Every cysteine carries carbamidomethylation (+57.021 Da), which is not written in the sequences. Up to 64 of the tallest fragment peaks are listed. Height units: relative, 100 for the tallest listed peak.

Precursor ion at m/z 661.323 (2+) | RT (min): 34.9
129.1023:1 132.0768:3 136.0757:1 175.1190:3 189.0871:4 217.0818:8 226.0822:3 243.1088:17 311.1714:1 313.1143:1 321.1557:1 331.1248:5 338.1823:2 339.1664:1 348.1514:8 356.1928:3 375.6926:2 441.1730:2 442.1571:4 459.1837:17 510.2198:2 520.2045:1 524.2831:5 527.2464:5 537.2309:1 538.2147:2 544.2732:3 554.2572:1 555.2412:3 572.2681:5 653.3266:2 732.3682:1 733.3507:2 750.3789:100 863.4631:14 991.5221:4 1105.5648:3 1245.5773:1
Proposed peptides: {"SENQIPESVYR": "firm"}
Molecular formula: C56H88N16O21
Calculated mass: 1320.6310 Da
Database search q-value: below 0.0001
From protein: Polysulfide reductase, subunit B (psrB, A0AA86DYQ1)
Residues: 26-36
Protein's organism: Sulfurospirillum multivorans
Annotated peaks: y_6 at 750.38, b_4 at 459.18, internal NQ at 243.11, y_7 at 863.46, b_2 at 217.08, y_4 at 524.28, b_5 at 572.27, b_3 at 331.12, a_2 at 189.09, y_8 at 991.52, b_4-NH3 at 442.16, internal NQI at 356.19, y_9 at 1105.56, b_5-NH3 at 555.24, a_5 at 544.27, y_1 at 175.12, y_2 at 338.18, b_4-H2O at 441.17, y_6-NH3 at 733.35, y_5 at 653.33, y_6^2 at 375.69, y_6-H2O at 732.37, b_5-H2O at 554.26, immonium Y at 136.08, y_2-NH3 at 321.16, b_3-H2O at 313.11

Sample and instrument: Organisms in this study: Sulfurospirillum multivorans and Sulfurospirillum cavolei NBRC 109482. Conditions of this sample: material: cells; extract: crude extract, short SDS gel cleanup. Digest: trypsin. Fragmentation: HCD; instrument: Orbitrap Fusion.